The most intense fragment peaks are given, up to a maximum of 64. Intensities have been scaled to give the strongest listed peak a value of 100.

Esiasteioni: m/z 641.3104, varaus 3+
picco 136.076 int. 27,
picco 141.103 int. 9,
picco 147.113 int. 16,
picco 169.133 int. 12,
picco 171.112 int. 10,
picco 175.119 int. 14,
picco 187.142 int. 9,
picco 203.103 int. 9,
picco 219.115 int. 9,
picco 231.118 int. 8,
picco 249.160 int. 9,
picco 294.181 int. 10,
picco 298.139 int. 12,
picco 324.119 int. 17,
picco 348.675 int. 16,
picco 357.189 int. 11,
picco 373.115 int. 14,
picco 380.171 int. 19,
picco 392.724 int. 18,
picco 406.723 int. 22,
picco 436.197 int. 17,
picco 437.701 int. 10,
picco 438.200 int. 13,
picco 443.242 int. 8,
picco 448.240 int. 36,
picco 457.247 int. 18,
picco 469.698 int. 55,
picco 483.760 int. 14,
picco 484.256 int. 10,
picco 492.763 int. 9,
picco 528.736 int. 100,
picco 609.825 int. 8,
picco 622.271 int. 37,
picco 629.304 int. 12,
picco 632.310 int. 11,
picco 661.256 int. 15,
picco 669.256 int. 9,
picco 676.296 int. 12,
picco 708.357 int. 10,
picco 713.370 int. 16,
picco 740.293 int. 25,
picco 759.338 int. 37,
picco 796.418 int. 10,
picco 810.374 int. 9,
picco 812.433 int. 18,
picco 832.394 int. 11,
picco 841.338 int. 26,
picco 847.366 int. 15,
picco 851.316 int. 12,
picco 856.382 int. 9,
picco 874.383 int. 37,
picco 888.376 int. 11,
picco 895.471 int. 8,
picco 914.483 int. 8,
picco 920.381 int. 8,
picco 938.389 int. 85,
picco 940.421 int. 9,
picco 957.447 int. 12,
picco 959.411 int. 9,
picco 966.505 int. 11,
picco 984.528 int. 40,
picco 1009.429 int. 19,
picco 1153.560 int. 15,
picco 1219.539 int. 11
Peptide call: KGHYLNVTAPTADEM[Oxidation]MK (possible, 55%); alternatively KGHYLNVTAPTADEMM[Oxidation]K (possible, 45%)
The site of the modification is ambiguous.
Protein: Form I ribulose bisphosphate carboxylase large subunit (JAZ07_16005, A0A9E4N5G2)
Position in protein: 228-244
Precursor neutral mass: 1920.909 Da
Annotated peaks, taking the likeliest candidate: 147.113 y1 | 669.256 y5 | 740.293 y6 | 841.338 y7 | 938.389 y8 | 469.698 y8++ | 1009.429 y9 | 713.370 b6 | 357.189 b6++ | 812.433 b7 | 406.723 b7++ | 457.247 b8++ | 984.528 b9 | 492.763 b9++ | 676.296 y6-CH4SO | 920.381 y8-H2O | 437.701 y8-CH4SO++ | 348.675 b6-NH3++ | 895.471 b8-H2O | 448.240 b8-H2O++ | 966.505 b9-H2O | 483.760 b9-H2O++ | 484.256 b9-NH3++ | 136.076 Imm-Y

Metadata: Sample details: organism: Loripes orbiculatus with symbionts (Candidatus Thiodiazotropha taylori, Shewanella sp.); material: gill tissue; setting: intertidal seagrass sediment. enzyme=trypsin. How were the spectra acquired? On Q Exactive HF, using HCD.